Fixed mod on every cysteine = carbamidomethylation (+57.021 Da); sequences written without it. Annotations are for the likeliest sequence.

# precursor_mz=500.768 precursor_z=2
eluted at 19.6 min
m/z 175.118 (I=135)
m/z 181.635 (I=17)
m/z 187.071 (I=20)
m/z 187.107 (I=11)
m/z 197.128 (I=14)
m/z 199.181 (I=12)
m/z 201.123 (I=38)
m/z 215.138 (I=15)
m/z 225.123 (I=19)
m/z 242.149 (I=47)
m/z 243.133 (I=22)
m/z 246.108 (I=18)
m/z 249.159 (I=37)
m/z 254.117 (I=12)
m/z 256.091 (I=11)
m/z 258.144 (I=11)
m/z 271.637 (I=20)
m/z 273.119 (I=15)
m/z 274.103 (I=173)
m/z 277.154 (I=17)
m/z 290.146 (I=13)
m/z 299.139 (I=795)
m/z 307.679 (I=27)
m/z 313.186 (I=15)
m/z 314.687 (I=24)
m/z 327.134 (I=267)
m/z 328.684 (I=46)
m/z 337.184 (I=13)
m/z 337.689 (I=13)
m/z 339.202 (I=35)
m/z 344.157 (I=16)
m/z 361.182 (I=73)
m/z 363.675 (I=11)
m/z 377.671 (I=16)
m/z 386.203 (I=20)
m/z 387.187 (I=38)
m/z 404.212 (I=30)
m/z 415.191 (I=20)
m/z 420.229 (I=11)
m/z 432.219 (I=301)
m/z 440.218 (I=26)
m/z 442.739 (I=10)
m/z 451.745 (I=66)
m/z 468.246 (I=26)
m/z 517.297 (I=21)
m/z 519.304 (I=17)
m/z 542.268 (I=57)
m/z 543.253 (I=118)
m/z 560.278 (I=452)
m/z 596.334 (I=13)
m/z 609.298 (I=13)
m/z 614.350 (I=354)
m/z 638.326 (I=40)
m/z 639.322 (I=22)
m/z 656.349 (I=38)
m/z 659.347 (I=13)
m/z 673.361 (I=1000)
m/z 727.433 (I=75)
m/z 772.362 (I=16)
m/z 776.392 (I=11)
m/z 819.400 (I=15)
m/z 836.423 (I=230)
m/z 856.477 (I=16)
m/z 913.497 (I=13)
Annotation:
a3: 246.108
b3-H2O: 256.091
y2-H2O: 258.144
b3: 274.103
y5^2+: 307.679
internal-PLQ: 339.202
y3-H2O: 386.203
b4: 387.187
y3: 404.212
y7-NH3^2+: 420.229
internal-PLQE: 468.246
y4: 517.297
y5-H2O: 596.334
y5: 614.350
y6: 727.433
y7: 856.477
y8: 913.497
Top hit: SGELPLQEK, secure
Modified residues: none
Theoretical neutral mass: 999.5237 Da
Cleavages seen: 6 of 8
Precursor neutral mass: 999.521 Da
Probable second peptide in the scan: YYLQAADR (2+, m/z 500.25): y1 175.118, y2 290.146, b2 327.134, y3 361.182, y4 432.219, b3 440.218, y5 560.278, y6 673.361, y7 836.423

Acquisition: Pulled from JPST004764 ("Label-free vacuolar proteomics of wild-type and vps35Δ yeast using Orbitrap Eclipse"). Biological source: Saccharomyces cerevisiae. The sample: strain: BY4741; material: isolated vacuoles; genotype: vps35 deletion; time: stationary phase. The peptides come from proteins digested with trypsin. Precursors were fragmented using HCD; instrument: Orbitrap Eclipse.